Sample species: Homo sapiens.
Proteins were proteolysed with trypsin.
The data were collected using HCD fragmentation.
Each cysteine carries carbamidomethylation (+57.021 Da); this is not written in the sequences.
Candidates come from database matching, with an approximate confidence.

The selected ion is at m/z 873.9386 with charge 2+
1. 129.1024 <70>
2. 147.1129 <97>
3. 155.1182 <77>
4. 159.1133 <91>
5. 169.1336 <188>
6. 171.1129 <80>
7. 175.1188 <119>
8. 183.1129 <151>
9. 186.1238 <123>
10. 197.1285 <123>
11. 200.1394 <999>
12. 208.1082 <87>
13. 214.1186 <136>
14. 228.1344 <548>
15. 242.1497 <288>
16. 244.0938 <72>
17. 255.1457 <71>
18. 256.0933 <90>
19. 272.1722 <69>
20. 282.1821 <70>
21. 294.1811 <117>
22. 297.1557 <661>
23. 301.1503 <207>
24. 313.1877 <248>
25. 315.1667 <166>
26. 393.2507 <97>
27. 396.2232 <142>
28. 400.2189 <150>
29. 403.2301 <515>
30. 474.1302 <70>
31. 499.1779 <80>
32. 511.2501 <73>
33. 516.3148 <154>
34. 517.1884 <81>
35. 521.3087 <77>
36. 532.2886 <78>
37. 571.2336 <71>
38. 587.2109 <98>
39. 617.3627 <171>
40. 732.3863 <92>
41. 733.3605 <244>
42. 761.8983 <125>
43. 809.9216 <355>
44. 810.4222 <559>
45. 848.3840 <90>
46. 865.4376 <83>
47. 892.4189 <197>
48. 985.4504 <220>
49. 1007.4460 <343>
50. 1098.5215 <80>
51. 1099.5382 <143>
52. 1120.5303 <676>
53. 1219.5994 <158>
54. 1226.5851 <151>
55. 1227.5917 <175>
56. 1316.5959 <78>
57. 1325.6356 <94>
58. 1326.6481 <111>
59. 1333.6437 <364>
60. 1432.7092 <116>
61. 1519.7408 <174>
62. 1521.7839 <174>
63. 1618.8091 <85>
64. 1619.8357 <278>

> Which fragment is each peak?
129.1024 y1-18; 147.1129 y1; 171.1129 internal-IG; 186.1238 internal-VN-28; 200.1394 a2; 214.1186 internal-VN; 228.1344 b2; 297.1557 b3-18; 301.1503 internal-SVN; 313.1877 internal-VNV; 315.1667 b3; 396.2232 b4-18; 400.2189 internal-SVNV; 403.2301 y4; 511.2501 b5-17; 516.3148 y5; 617.3627 y6; 732.3863 y7; 892.4189 y8; 1007.4460 y9; 1120.5303 y10; 1219.5994 y11; 1326.6481 b12-18; 1333.6437 y12; 1432.7092 y13; 1519.7408 y14

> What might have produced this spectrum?
NISVNVLDCDTIGQAK 99%

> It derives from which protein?
Plexin-C1 (PLXNC1, O60486), residues 1219 to 1234.

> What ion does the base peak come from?
mz=200.1394; ion=a2; description=the first 2 residues (NI), charge 1+, minus CO

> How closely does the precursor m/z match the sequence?
The theoretical m/z is 873.9382, which gives an error of +0.5 ppm.